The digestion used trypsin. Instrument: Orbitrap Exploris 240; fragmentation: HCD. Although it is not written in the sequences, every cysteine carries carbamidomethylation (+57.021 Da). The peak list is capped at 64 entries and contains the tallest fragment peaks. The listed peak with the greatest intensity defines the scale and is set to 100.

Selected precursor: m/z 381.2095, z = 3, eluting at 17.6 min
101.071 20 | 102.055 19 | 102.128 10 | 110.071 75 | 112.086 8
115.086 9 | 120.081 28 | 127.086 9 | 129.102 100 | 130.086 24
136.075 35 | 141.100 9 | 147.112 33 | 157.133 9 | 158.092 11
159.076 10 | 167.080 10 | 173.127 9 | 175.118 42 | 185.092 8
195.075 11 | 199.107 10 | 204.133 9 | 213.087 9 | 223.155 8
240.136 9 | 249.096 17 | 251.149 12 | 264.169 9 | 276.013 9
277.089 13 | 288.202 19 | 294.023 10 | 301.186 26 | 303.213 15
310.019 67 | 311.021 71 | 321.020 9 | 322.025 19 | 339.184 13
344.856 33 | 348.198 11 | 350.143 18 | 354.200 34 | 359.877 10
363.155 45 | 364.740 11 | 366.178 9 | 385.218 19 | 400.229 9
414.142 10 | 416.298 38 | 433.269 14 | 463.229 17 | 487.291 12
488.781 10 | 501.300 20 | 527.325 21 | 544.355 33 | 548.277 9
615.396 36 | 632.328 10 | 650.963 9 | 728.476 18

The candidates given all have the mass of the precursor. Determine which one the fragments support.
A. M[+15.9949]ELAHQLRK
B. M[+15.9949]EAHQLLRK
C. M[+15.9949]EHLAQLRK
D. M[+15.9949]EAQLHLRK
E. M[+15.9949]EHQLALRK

The answer is M[+15.9949]EHLAQLRK, option C. Ion matches (b and y): 6 for A, 5 for B, 10 for C, 5 for D and 8 for E.

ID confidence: very high
Explained peaks:
imm Q 101.071
imm E 102.055
imm H 110.071
imm R-NH3 112.086
y(1)-H2O 129.102
y(1)-NH3 130.086
y(1) 147.112
b(2)-CH4SO 213.087
y(4)-NH3 2+ 264.169
b(2) 277.089
y(2) 303.213
b(3)-CH4SO 350.143
precursor-CH4SO 3+ 359.877
y(6) 2+ 364.740
b(3) 414.142
y(3) 416.298
y(7) 2+ 433.269
b(4)-CH4SO 463.229
y(8)-H2O 2+ 488.781
y(4)-NH3 527.325
y(4) 544.355
y(5) 615.396
y(6) 728.476